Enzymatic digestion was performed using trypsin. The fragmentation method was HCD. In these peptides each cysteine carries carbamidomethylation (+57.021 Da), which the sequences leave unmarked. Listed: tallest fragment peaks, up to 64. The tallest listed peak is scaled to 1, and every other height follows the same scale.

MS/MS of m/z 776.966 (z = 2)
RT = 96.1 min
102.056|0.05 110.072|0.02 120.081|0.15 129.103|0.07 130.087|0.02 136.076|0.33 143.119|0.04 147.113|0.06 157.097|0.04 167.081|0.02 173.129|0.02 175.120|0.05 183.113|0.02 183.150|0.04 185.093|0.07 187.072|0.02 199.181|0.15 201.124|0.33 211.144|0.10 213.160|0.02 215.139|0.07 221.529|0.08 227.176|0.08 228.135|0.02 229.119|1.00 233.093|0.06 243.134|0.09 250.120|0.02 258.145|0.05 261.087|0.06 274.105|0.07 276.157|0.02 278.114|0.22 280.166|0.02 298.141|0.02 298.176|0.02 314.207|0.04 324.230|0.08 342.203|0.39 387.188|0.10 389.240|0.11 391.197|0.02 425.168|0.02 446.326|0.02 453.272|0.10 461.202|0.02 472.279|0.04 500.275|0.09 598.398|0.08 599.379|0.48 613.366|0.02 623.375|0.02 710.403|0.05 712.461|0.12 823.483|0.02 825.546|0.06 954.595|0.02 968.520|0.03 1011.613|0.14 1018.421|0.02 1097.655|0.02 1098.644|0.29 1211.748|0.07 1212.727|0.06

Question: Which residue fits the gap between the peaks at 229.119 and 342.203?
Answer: Peak-to-peak difference 113.084; matches leucine or isoleucine (L/I), residue mass 113.084.

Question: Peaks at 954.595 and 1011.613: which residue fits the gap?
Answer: The distance between the peaks is 57.018, which fits the residue mass of glycine (G), 57.021.

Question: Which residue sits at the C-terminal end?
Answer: Lysine, i.e. K.

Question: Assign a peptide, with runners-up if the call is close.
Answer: VELLSGEILPILQ[Deamidated]K
Conf.: very high, 99%

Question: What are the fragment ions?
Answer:
- 102.056: Imm-E
- 129.103: y1-H2O
- 130.087: y1-NH3
- 147.113: y1
- 183.150: int LP-CO
- 187.072: int GE
- 199.181: int LL-CO
- 201.124: a2
- 211.144: int LP
- 215.139: int EL-CO
- 227.176: int LL
- 229.119: b2
- 243.134: int EL
- 258.145: y2-H2O
- 274.105: int SGE
- 276.157: y2
- 314.207: a3
- 324.230: int ILP
- 342.203: b3
- 387.188: int LSGE
- 389.240: y3
- 453.272: int EILP
- 599.379: y5
- 712.461: y6
- 825.546: y7
- 954.595: y8
- 1011.613: y9
- 1098.644: y10

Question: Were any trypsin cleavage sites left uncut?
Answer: None present.

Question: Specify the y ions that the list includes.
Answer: y1, y2, y3, y5, y6, y7, y8, y9 and y10.

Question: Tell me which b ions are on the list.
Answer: b2 and b3.